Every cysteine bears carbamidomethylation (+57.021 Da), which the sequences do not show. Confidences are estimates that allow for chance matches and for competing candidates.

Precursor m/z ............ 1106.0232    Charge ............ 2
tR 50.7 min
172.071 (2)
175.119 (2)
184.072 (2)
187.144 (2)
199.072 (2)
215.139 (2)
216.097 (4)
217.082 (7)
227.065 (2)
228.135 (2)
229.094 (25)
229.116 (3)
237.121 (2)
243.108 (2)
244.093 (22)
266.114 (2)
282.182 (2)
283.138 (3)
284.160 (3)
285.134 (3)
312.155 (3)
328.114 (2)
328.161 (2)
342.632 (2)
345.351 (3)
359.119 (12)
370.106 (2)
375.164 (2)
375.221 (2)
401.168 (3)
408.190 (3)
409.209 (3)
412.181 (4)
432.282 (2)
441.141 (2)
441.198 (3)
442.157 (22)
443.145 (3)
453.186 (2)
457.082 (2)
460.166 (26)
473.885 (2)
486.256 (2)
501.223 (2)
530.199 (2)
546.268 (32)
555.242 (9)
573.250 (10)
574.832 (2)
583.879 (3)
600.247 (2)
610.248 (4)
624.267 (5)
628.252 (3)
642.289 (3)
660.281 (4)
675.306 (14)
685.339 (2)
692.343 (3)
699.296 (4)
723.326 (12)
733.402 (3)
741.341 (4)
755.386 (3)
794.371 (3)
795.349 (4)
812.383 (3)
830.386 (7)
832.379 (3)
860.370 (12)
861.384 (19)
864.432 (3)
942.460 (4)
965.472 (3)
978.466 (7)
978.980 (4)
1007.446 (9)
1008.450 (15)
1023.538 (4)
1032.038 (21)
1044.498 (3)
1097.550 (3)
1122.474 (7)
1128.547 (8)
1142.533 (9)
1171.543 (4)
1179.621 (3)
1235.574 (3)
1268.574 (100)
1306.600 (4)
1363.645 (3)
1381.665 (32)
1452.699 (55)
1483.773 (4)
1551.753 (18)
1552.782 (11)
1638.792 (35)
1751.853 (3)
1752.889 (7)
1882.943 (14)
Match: NEDTLSVALPYFWEHFDK
Match confidence: 99%
Precursor error: -0.1 ppm | Matched intensity: 64% | Bond coverage: 14 of 17 | Protein: Elongation factor 1-gamma (EEF1G, P26641) | Protein's organism: Homo sapiens
Annotation: {"187.144": "int(TL-CO)", "199.072": "int(DT-H2O)", "215.139": "int(TL)", "216.097": "a2", "217.082": "int(DT)", "227.065": "b2-NH3", "244.093": "b2", "282.182": "int(ALP)", "285.134": "int(HF)", "359.119": "b3", "408.190": "int(PYF)", "409.209": "y3", "442.157": "b4-H2O", "443.145": "b4-NH3", "453.186": "int(WEH)", "460.166": "b4", "546.268": "y4", "555.242": "b5-H2O", "573.250": "b5", "660.281": "b6", "675.306": "y5", "741.341": "b7-H2O", "812.383": "b8-H2O", "830.386": "b8", "860.370": "int(PYFWEH)", "861.384": "y6", "1008.450": "y7", "1171.543": "y8", "1268.574": "y9", "1363.645": "y10-H2O", "1381.665": "y10", "1452.699": "y11", "1551.753": "y12", "1638.792": "y13", "1751.853": "y14"}

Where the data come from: The sample originates from Homo sapiens. Sample details: run type: fraction series; strain: Hep3B; material: cells; health: hepatocellular carcinoma; method: Q Exactive, data-dependent LC-MS/MS; fraction: fraction 12. Precursors were fragmented using HCD.